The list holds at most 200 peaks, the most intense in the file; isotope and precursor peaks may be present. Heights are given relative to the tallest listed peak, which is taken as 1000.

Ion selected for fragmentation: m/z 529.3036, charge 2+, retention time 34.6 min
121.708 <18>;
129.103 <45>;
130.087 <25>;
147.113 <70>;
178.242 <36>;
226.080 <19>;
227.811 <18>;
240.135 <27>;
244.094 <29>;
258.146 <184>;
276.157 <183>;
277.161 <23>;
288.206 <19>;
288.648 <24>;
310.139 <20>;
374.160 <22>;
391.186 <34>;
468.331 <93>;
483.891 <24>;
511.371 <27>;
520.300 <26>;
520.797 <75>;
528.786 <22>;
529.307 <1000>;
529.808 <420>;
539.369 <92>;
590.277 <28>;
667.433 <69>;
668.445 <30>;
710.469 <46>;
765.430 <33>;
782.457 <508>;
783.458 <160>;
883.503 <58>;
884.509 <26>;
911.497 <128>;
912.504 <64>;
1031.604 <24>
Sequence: RVLVAQDEK (99%)
Mods: none
Elemental formula: C45H80N14O15
Monoisotopic mass: 1056.5928 Da
Bonds covered: 5 of 8
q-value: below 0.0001
Precursor neutral mass: 1056.593 Da
Peak assignments: y1 (147.113) | y2 (276.157) | y3 (391.186) | y5 (590.277) | b4 (468.331) | b5 (539.369) | b6 (667.433) | b7 (782.457) | b8 (911.497) | y1-18 (129.103) | y1-17 (130.087) | y2-18 (258.146) | y3-17 (374.160) | b7-17 (765.430) | a5 (511.371) | a8 (883.503) | parent-18(2+) (520.300) | parent-17(2+) (520.797) | parent(2+) (529.307) | internal QD (244.094) | y2 13C (277.161) | parent(2+) 13C (529.808) | b7 13C (783.458) | a8 13C (884.509) | b8 13C (912.504)

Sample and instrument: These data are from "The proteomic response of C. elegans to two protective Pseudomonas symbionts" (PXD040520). Species: Caenorhabditis elegans. Cleavage enzyme: trypsin. The instrument in this experiment was Orbitrap Fusion Lumos; ions were fragmented by HCD.